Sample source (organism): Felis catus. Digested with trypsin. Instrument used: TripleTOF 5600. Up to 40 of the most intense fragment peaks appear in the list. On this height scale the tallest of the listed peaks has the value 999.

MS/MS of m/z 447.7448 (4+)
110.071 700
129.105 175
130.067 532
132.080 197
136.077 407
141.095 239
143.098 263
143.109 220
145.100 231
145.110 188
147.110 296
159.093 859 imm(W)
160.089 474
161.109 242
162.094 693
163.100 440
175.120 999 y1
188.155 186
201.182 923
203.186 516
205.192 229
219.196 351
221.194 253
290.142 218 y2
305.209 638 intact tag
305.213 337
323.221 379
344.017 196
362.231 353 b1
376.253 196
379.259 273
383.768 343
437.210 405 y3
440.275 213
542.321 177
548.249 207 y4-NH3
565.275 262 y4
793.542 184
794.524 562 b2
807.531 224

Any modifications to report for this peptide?
Yes; an iTRAQ 8-plex tag on the N-terminus and an iTRAQ 8-plex tag on K2.

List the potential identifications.
[iTRAQ8plex]-GK[iTRAQ8plex]WNEQFDR (99%)